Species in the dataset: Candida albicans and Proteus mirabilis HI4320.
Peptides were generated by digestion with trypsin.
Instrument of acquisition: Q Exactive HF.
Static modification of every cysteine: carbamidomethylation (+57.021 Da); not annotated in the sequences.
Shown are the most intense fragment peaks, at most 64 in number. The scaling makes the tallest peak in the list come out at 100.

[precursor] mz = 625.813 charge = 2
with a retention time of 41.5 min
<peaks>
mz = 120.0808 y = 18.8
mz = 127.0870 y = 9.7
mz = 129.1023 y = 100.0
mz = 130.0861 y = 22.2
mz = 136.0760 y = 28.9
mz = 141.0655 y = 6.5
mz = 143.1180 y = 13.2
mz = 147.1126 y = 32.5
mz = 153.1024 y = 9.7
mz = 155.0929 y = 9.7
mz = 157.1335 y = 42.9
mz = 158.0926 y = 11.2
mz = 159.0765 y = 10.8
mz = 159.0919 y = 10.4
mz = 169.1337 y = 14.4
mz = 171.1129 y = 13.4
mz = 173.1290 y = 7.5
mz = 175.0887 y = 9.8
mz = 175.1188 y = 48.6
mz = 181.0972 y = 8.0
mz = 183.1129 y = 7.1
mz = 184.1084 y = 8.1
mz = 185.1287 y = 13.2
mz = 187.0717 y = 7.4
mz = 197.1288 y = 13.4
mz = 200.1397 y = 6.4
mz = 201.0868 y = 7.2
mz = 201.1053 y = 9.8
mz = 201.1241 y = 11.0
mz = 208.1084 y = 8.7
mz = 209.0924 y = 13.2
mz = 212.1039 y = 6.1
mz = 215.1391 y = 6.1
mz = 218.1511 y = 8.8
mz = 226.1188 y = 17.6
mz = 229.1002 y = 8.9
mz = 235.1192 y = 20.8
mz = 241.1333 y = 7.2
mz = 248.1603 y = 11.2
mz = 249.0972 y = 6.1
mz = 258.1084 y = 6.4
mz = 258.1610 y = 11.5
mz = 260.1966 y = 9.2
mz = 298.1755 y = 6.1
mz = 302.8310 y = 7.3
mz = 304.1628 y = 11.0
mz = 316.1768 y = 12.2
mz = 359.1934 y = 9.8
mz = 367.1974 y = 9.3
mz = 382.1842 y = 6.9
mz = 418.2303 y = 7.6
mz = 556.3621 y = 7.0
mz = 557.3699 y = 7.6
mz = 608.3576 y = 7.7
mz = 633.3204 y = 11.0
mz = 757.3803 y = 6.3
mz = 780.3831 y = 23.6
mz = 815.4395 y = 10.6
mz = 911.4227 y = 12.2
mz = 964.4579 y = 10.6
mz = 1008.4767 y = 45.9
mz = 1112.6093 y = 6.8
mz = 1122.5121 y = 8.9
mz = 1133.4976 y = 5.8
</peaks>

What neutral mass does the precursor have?
(m/z − 1.00728) × 2 = 1249.611 Da.

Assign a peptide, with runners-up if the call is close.
KNPMFSLEER
P(correct): 99%

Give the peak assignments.
mz,ion
120.0808,immonium F
158.0926,y1-NH3
175.1188,y1
226.1188,b2-NH3
304.1628,y2
382.1842,y6-NH3²⁺
633.3204,y5
780.3831,y6
911.4227,y7
1008.4767,y8
1122.5121,y9